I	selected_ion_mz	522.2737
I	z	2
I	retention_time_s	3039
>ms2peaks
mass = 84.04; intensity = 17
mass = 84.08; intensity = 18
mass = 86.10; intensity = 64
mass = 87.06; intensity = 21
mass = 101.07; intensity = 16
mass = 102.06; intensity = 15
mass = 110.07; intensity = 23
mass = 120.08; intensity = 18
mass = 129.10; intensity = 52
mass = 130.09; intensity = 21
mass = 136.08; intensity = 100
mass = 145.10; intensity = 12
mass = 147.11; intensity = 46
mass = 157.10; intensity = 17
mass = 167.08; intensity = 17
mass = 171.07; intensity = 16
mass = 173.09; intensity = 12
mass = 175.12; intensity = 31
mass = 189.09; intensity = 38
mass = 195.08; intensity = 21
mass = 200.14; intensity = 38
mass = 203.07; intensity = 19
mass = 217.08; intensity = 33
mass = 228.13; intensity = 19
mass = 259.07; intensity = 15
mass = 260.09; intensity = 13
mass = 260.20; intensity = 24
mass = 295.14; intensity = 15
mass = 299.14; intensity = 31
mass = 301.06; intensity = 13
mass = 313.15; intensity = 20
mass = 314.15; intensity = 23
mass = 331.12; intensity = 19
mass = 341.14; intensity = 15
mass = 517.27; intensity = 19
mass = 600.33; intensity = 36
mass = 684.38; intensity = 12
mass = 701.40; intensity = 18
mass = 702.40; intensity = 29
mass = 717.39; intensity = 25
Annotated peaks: 147.11 = y_1 | 260.20 = y_2 | 600.33 = y_5 | 217.08 = b_2 | 331.12 = b_3 | 129.10 = y_1-H2O | 130.09 = y_1-NH3 | 189.09 = a_2 | 341.14 = int(PEN) | 84.04 = immonium E-H2O | 84.08 = immonium K-NH3 | 86.10 = immonium L/I | 87.06 = immonium N | 102.06 = immonium E
Best candidate: SENLPENLK
Confidence in the match: confident
Alternatives: nothing close
Modifications: none
Formula: C44H74N12O17
Calculated monoisotopic mass: 1042.5295 Da
Precursor mass error: +3.2 ppm
Share of listed intensity explained: 41%
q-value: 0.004
Protein: glucuronosyltransferase (ugt-7, O16243)
Position in protein: 284-292
Neutral mass: 1042.533 Da

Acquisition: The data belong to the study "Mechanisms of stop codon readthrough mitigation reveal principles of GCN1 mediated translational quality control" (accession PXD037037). Species in the dataset: Caenorhabditis elegans and Homo sapiens. The digest was prepared with trypsin. Instrument: Q Exactive HF, HCD.